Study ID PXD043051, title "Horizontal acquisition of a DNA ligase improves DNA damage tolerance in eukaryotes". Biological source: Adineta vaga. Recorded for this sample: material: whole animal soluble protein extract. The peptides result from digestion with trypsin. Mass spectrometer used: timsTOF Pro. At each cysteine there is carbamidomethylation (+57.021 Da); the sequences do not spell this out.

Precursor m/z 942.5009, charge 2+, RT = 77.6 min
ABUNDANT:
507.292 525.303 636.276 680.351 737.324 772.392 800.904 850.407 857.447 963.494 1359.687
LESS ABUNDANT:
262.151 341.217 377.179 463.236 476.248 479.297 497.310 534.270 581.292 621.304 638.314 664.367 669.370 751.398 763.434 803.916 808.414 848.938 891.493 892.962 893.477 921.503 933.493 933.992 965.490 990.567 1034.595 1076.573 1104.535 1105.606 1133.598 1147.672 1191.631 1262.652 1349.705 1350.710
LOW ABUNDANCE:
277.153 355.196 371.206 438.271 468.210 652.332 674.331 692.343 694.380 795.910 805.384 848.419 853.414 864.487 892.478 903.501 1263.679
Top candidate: YIWASASTIQVEQIFK
Est. probability: 90%
Alternative assignments: nothing close
Modified residues: none
Calculated mass: 1882.9829 Da
Precursor error: +2.3 ppm
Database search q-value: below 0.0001
Stretches of unproven order: Y1-I2, T8-I9, E12-K16
Assignments:
b2	277.153
b3	463.236
b4	534.270
b5	621.304
y5	664.367
b6-H2O	674.331
b6	692.343
y6	763.434
y14-NH3++	795.910
y7	891.493
precursor-H2O++	933.493
precursor-NH3++	933.992
b10-NH3	1104.535
y9	1105.606
y11	1263.679
y12	1350.710